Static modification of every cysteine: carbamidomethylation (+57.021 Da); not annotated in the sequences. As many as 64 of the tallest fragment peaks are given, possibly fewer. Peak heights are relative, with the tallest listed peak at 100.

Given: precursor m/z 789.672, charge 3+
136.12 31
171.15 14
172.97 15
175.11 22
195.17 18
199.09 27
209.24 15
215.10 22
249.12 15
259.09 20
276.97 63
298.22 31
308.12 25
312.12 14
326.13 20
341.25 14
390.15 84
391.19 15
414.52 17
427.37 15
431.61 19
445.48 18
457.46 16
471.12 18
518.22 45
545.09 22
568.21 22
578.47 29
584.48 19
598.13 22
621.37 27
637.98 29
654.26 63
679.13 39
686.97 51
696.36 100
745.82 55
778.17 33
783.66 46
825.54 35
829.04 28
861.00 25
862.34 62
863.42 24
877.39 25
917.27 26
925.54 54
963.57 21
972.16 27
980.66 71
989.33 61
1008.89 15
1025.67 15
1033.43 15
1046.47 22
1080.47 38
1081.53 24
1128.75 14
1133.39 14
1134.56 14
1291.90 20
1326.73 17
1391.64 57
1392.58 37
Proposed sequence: M(ox)EIQEDDVPTLW(diox)AHGFCDR
Estimated probability: 90%
Modified residues: oxidation on M1 and dioxidation on W12
Elemental formula: C100H147N27O36S2
Explained intensity: 47%
Backbone bonds with an ion: 10 of 18
Protein: Beta-crystallin B1 (crybb1, Q6DGZ8)
Position in protein: 146-164
Protein's organism: Danio rerio
Order not fixed by the main ion series: M1-E2, P9-L11, A13-H14, G15-D18
Fragment matches:
m/z 175.11: y1
m/z 249.12: a2
m/z 259.09: b2-H2O
m/z 276.97: b2
m/z 390.15: b3
m/z 391.19: b3 isotope
m/z 518.22: b4
m/z 654.26: y5
m/z 696.36: y11++
m/z 745.82: y12++
m/z 783.66: precursor-H2O+++
m/z 861.00: y14++
m/z 862.34: y7
m/z 863.42: y7 isotope
m/z 925.54: y15++
m/z 989.33: y16++
m/z 1080.47: y8
m/z 1081.53: y8 isotope
m/z 1391.64: y11
m/z 1392.58: y11 isotope

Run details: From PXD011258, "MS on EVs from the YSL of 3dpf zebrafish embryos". This sample is of Danio rerio origin. The sample: material: extracellular vesicles. Proteolytic enzyme: trypsin. Spectra were acquired by HCD fragmentation; the instrument was LTQ Orbitrap. Fragment masses are of low resolution, good to about 0.5 m/z.